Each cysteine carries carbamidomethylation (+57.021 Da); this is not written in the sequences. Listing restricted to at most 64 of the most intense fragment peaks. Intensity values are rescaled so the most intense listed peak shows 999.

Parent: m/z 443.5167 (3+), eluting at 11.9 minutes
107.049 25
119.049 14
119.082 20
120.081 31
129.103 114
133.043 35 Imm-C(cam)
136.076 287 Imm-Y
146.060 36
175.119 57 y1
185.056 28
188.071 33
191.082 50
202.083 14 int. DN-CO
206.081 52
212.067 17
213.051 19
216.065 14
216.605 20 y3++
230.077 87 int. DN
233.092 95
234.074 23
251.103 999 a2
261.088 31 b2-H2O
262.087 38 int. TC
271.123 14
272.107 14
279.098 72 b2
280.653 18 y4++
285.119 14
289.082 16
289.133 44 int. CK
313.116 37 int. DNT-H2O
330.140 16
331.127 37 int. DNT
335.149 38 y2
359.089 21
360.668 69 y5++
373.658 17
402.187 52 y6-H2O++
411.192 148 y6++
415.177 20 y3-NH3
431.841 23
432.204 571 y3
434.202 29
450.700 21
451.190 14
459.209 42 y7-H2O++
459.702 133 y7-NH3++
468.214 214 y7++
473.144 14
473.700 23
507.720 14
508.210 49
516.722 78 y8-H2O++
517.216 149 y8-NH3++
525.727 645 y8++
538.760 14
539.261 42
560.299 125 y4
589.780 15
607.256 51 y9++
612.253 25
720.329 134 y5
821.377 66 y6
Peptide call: DYDNTCKPCR (99%)
PTMs: only the fixed ones
Elemental formula: C52H81N17O20S2
Precursor error: -0.2 ppm
Backbone bonds with an ion: 9 of 9
From protein: Basement membrane-specific heparan sulfate proteoglycan core protein (NEZAVI_LOCUS5247, A0A9P0EID5)
Residues: 2033-2042
Neutral mass: 1327.528 Da
Order not shown by the fragments: none

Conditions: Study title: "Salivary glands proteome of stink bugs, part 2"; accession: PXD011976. The sample material stems from Nezara viridula. Sample details: material: salivary glands; sex and stage: mature female; extract: soluble protein extract, trypsin digest. Digestion of the proteins employed trypsin. Note that the instrument was Q Exactive Plus.